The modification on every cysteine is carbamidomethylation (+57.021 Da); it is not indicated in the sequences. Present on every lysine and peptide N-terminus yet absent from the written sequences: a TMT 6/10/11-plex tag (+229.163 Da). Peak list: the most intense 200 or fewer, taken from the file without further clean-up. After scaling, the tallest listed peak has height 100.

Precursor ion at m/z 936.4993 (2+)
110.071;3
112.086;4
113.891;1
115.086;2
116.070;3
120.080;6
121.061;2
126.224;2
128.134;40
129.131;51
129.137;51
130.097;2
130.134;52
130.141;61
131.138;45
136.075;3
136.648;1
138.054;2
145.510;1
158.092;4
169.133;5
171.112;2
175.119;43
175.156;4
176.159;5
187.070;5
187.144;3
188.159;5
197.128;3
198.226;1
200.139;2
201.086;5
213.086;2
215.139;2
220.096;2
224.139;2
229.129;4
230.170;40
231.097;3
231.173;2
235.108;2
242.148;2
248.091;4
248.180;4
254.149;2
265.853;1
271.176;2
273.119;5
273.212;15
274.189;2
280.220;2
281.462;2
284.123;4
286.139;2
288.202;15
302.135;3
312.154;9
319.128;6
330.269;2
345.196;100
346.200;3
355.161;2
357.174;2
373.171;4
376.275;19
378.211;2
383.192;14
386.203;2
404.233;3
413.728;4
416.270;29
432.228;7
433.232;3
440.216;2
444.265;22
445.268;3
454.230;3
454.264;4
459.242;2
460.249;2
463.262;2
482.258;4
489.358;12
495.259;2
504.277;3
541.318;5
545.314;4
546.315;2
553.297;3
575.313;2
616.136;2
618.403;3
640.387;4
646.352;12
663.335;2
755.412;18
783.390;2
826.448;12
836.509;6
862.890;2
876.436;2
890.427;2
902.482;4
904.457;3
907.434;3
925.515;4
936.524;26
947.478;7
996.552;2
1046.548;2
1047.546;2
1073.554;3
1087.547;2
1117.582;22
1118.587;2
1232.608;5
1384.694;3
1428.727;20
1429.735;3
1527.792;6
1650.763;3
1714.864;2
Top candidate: DVPVDAVATEAATIDR, very high, 99%
Mass error: +0.1 ppm
Share of listed intensity explained: 75%
Bonds covered: 12 of 15
Measured neutral mass: 1870.984 Da
Order taken from the database: T9-E10, T13-D15
Identified fragments: immonium R-17 = 112.09 | tag reporter = 128.13 | tag reporter = 129.13 | tag reporter = 129.14 | tag reporter = 130.13 | tag reporter = 130.14 | tag reporter = 131.14 | y1-17 = 158.09 | internal-VP-28 = 169.13 | internal-AV = 171.11 | y1 = 175.12 | internal-DA = 187.07 | internal-TI-28 = 187.14 | internal-VP = 197.13 | internal-EA = 201.09 | internal-TE-18 = 213.09 | internal-TI = 215.14 | cleaved tag = 230.17 | internal-TE = 231.10 | cleaved tag iso1 = 231.17 | internal-AVA = 242.15 | y2-17 = 273.12 | internal-ATE-18 = 284.12 | internal-VDA = 286.14 | internal-ATE = 302.14 | internal-PVD = 312.15 | b1 = 345.20 | b1 iso1 = 346.20 | internal-DAVA = 357.17 | internal-ATEA = 373.17 | internal-PVDA = 383.19 | y3-17 = 386.20 | a2 = 416.27 | b2 = 444.27 | b2 iso1 = 445.27 | internal-PVDAV = 482.26 | y4 = 504.28 | b3 = 541.32 | internal-PVDAVA = 553.30 | y5 = 575.31 | b4 = 640.39 | y6 = 646.35 | b5 = 755.41 | b6 = 826.45 | y8 = 876.44 | b7 = 925.52 | y9 = 947.48 | b8 = 996.55 | y10 = 1046.55 | y10 iso1 = 1047.55 | y11 = 1117.58 | y11 iso1 = 1118.59 | y12 = 1232.61 | y14 = 1428.73 | y14 iso1 = 1429.74 | y15 = 1527.79

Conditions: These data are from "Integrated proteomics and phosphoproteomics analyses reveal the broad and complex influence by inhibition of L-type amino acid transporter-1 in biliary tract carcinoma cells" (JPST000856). The origin of the sample is Homo sapiens. Recorded for this sample: strain: KKU-100; material: biliary tract cancer cells; extract: whole proteome. The proteins underwent trypsin digestion. Instrument: Q Exactive.